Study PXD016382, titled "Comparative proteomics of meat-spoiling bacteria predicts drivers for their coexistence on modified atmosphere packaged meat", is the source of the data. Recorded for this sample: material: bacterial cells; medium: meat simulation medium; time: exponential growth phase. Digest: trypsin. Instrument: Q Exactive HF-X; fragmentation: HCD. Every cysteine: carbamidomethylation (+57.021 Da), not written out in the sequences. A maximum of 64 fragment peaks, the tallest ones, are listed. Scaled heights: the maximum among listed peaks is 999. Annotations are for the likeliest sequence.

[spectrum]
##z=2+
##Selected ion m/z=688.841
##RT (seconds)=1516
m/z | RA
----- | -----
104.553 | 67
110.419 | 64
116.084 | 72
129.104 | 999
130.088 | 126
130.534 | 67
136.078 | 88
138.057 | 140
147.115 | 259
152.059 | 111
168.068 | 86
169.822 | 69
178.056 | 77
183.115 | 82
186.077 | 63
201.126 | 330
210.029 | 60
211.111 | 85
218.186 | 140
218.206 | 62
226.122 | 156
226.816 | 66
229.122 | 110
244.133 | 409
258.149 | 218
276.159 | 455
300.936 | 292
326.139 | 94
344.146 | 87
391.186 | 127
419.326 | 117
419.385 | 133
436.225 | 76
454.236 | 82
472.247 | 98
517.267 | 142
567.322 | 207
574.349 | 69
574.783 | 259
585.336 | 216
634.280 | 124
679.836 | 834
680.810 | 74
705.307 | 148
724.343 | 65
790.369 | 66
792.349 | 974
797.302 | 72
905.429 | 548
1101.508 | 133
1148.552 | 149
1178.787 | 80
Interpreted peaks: y1 = 147.115, y2 = 276.159, y3 = 391.186, y5 = 634.280, y6 = 705.307, y7 = 792.349, y8 = 905.429, y9²⁺ = 517.267, y10 = 1148.552, y10²⁺ = 574.783, b2 = 229.122, b3 = 344.146, b4 = 472.247, b5 = 585.336, b10 = 1101.508, y1-H2O = 129.104, y1-NH3 = 130.088, y2-H2O = 258.149, b2-H2O = 211.111, b3-H2O = 326.139, b4-H2O = 454.236, b5-H2O = 567.322, a2 = 201.126, precursor-H2O²⁺ = 679.836, int(DK) = 244.133
Candidates:
1) EVDKISANEDEK [very high]
Modifications: none; Elemental formula: C56H93N15O25; Calculated mass: 1375.6467 Da; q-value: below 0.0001; Taxon: Carnobacterium divergens; Order not shown by the fragments: E1-V2, N8-E9